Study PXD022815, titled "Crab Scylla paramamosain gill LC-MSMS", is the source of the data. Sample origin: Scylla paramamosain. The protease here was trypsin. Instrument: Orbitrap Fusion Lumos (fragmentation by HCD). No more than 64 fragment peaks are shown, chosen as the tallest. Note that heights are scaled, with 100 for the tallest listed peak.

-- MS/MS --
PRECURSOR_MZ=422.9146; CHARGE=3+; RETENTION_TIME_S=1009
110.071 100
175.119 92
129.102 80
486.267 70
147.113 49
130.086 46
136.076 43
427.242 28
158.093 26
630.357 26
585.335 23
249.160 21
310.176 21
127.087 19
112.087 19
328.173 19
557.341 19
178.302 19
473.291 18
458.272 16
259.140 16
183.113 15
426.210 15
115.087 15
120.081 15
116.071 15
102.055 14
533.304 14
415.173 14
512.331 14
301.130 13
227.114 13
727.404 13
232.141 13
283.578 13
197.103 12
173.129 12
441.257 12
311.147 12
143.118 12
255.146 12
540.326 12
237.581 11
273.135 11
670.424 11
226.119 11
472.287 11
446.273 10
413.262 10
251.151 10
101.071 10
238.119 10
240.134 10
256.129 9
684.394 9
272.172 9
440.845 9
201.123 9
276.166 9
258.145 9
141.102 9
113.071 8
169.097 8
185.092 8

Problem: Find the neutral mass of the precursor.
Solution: In daltons, 1265.722, from (m/z − 1.00728) × 3.

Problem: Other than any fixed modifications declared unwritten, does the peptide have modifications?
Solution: No, none to report.

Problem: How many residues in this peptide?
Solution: 12 residues long.

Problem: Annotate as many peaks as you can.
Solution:
y1: 175.12
y2: 276.17
y4: 446.27
y5: 533.30
y6: 630.36
y7: 727.40
b4: 427.24
b5: 540.33
y1-NH3: 158.09
y2-NH3: 259.14
a5: 512.33
imm R-NH3: 112.09

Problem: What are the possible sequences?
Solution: VNGRLPPSAVTR [0.99]

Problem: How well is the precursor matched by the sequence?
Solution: Taking 422.9141 as the calculated m/z, the error equals +1.2 ppm.

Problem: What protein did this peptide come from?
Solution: Basement membrane-specific heparan sulfate proteoglycan core protein (O3P69_003490, A0AAW0UMJ9), residues 1803 to 1814.

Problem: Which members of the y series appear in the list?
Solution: y1, y2, y4, y5, y6 and y7.